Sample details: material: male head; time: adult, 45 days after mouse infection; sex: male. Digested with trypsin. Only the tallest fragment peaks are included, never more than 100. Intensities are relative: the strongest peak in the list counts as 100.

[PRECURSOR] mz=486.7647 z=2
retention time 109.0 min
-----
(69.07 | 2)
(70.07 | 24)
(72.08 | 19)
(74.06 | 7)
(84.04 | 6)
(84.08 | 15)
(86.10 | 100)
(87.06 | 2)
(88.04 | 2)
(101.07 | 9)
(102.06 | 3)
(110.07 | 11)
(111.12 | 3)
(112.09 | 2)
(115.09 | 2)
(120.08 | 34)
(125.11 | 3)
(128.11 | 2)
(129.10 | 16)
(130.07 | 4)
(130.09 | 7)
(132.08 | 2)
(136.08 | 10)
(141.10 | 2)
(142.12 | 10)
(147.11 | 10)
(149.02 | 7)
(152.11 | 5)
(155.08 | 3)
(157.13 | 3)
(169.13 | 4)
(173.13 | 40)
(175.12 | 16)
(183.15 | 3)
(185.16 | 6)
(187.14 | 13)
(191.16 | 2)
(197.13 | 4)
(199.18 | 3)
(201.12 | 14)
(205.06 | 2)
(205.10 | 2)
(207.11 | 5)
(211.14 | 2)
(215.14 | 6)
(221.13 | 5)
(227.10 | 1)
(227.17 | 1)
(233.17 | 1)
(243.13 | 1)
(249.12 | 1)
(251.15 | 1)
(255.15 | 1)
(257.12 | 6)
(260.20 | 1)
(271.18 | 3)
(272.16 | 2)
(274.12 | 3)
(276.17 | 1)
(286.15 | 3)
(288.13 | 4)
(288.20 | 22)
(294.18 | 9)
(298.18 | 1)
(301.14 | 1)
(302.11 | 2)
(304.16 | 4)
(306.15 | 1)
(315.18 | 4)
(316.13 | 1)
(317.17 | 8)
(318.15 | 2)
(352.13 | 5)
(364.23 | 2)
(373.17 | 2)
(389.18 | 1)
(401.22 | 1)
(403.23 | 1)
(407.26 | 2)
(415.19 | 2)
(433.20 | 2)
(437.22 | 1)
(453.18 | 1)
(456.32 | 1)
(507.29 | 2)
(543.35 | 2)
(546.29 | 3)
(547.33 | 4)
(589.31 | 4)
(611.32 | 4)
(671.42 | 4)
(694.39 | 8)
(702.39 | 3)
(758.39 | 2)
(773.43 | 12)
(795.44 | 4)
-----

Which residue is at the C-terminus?
Lysine (K).

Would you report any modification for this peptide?
Yes; oxidation on M5.

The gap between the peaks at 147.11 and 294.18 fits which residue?
The two peaks differ by 147.07; this matches phenylalanine (F), residue mass 147.07.

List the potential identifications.
LTFGM(ox)IFK, near certain

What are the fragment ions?
74.06 (T immonium), 84.08 (K-17 immonium), 86.10 (L/I immonium), 120.08 (F immonium), 129.10 (y1-18), 130.09 (y1-17), 147.11 (y1), 187.14 (a2), 197.13 (b2-18), 215.14 (b2), 276.17 (y2-18), 288.13 (int(TFG-18)), 294.18 (y2), 306.15 (int(TFG)), 318.15 (int(GM(ox)I)), 352.13 (int(FGM(ox))), 401.22 (b4-18), 407.26 (y3), 453.18 (int(TFGM(ox))), 611.32 (y5), 694.39 (y6-64), 758.39 (y6), 795.44 (y7-64)

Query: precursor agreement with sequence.
Calculated m/z 486.7648 implies an error of -0.2 ppm.